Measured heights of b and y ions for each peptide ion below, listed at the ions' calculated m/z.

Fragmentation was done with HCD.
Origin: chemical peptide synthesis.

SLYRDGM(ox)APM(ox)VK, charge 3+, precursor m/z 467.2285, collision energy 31
147.113 22 y1
201.123 26 b2
245.638 4 y4^2+
246.181 8 y2
393.217 4 y3
420.189 1 b7^2+
490.269 26 y4
518.749 9 y9^2+
561.307 9 y5
600.281 100 y10^2+
635.315 4 b5
656.823 7 y11^2+
692.336 7 b6
839.372 4 b7
880.390 1 y8

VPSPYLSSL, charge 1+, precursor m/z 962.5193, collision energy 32
197.128 25 b2
219.134 9 y2
284.160 22 b3
306.166 6 y3
381.213 13 b4
419.250 12 y4
544.277 40 b5
582.313 4 y5
657.361 39 b6
679.366 100 y6
744.393 13 b7
766.398 11 y7
831.425 6 b8
863.451 32 y8

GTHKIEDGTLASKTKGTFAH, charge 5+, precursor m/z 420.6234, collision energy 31
156.077 100 y1
159.076 11 b2
227.114 18 y2
238.119 2 y4^2+
269.161 5 b5^2+
296.135 7 b3
326.179 7 y9^3+
330.677 2 y6^2+
333.682 2 b6^2+
349.858 4 y10^3+
374.182 11 y3
375.196 3 b11^3+
381.201 7 y7^2+
387.552 4 y11^3+
391.196 7 b7^2+
419.706 7 b8^2+
421.235 8 y12^3+
424.230 7 b4
440.242 2 y13^3+
445.248 12 y8^2+
470.230 16 b9^2+
475.230 4 y4
478.584 1 y14^3+
488.764 32 y9^2+
523.286 1 b15^3+
524.283 33 y10^2+
526.772 3 b10^2+
532.251 18 y5
537.314 4 b5
580.825 9 y11^2+
631.349 1 y12^2+
660.346 8 y6
666.357 3 b6
717.373 1 y14^2+
761.394 12 y7
781.384 4 b7
838.405 2 b8
889.489 1 y8
939.453 4 b9

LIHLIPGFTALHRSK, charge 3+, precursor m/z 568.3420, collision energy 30
147.113 25 y1
227.175 8 b2
234.145 8 y2
264.156 3 y4^2+
320.698 8 y5^2+
356.217 3 y6^2+
364.234 52 b3
390.246 9 y3
406.741 14 y7^2+
446.276 3 b8^2+
477.318 23 b4
480.275 3 y8^2+
508.785 3 y9^2+
527.305 36 y4
557.312 100 y10^2+
590.402 23 b5
613.854 34 y11^2+
640.389 34 y5
657.390 3 b12^2+
670.396 20 y12^2+
711.426 27 y6
738.925 28 y13^2+
744.477 3 b7
812.474 14 y7
1113.616 25 y10

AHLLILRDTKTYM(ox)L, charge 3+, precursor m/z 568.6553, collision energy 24
209.103 54 b2
279.137 4 y2
322.187 19 b3
578.805 2 y9^2+
631.883 2 b11^2+
635.347 8 y10^2+
691.889 38 y11^2+
713.414 4 b12^2+
748.431 100 y12^2+

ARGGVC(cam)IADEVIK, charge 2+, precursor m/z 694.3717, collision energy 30
147.113 57 y1
228.146 7 b2
260.197 59 y2
301.147 3 b6^2+
357.689 7 b7^2+
359.265 15 y3
393.208 11 b8^2+
441.257 5 b5
450.721 24 b9^2+
488.308 27 y4
515.243 42 b10^2+
564.777 12 b11^2+
601.287 9 b6
603.335 6 y5
621.319 3 b12^2+
674.372 9 y6
714.372 16 b7
785.409 20 b8
787.456 1 y7
900.436 71 b9
947.487 6 y8
1029.478 96 b10
1128.547 100 b11
1160.598 9 y11
1241.631 46 b12

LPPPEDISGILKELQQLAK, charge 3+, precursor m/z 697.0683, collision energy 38
147.113 52 y1
211.144 85 b2
218.150 26 y2
230.150 6 y4^2+
331.234 23 y3
459.293 13 y4
479.290 6 y8^2+
535.832 6 y9^2+
587.351 16 y5
695.385 8 b13^2+
700.435 27 y6
778.456 16 y14^2+
829.478 79 y7
842.978 10 y15^2+
891.504 60 y16^2+
906.457 23 b9
940.030 100 y17^2+
957.573 40 y8
988.557 15 y18^2+
1019.541 16 b10
1070.657 26 y9
1240.762 11 y11
1327.794 18 y12
1440.878 10 y13

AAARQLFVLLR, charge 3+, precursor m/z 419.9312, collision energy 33
143.081 14 b2
175.119 59 y1
201.147 2 y3^2+
214.119 1 b3
249.643 5 b5^2+
250.681 1 y4^2+
288.203 29 y2
306.185 3 b6^2+
370.220 14 b4
401.287 84 y3
498.278 33 b5
500.355 100 y4
522.837 5 y8^2+
558.356 73 y9^2+
593.875 48 y10^2+
611.362 52 b6
647.424 35 y5
758.431 27 b7
760.508 5 y6
857.499 3 b8
888.567 4 y7

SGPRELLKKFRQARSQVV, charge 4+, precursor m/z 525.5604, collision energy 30
118.086 29 y1
438.266 6 b11^3+
449.605 24 y11^3+
487.300 12 y12^3+
505.311 6 b9^2+
524.995 41 y13^3+
527.257 29 b5
545.809 29 y9^2+
585.676 6 b15^3+
609.857 100 y10^2+
628.362 35 b16^3+
640.341 29 b6
652.394 65 y16^3+
661.385 47 b17^3+
671.401 18 y17^3+
673.904 82 y11^2+
730.446 18 y12^2+
753.425 35 b7

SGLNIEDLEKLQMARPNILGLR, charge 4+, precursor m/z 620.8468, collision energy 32
145.061 9 b2
175.119 10 y1
258.145 21 b3
372.188 17 b4
469.798 5 y8^2+
485.272 5 b5
503.973 11 y13^3+
505.317 12 y9^2+
570.837 29 y10^2+
584.682 29 y15^3+
623.024 46 y16^3+
634.866 47 y11^2+
666.038 100 y17^3+
691.408 58 y12^2+
703.733 96 y18^3+
741.747 68 y19^3+
755.456 46 y13^2+
779.442 14 y20^3+
782.488 11 y7
798.449 6 y21^3+
819.977 45 y14^2+
876.519 29 y15^2+
934.033 35 y16^2+
998.554 70 y17^2+

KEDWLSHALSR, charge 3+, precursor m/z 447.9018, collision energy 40
175.119 36 y1
187.090 10 b3^2+
258.145 5 b2
262.151 17 y2
292.169 32 y5^2+
335.685 12 y6^2+
373.172 5 b3
375.235 41 y3
392.227 7 y7^2+
446.272 100 y4
485.267 3 y8^2+
542.780 4 y9^2+
559.251 4 b4
583.331 41 y5
670.363 83 y6
759.367 2 b6
783.447 35 y7
969.526 5 y8

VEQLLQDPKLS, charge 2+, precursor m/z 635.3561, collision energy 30
106.050 2 y1
219.134 7 y2
229.118 60 b2
347.229 8 y3
357.177 72 b3
444.282 100 y4
470.261 29 b4
521.301 8 y9^2+
559.309 22 y5
582.835 2 b10^2+
583.345 14 b5
585.822 2 y10^2+
687.367 24 y6
711.404 4 b6
800.451 43 y7
826.430 7 b7
913.535 30 y8
1041.594 18 y9
1051.578 2 b9
1170.636 5 y10

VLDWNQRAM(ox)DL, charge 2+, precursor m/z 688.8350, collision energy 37
132.102 15 y1
213.160 100 b2
247.129 22 y2
328.187 80 b3
394.164 11 y3
465.201 2 y4
514.266 4 b4
621.302 28 y5
639.301 4 y10^2+
749.361 35 y6
756.367 4 b6
863.404 80 y7
912.469 15 b7
983.506 7 b8
1049.483 46 y8
1164.510 67 y9
1277.594 9 y10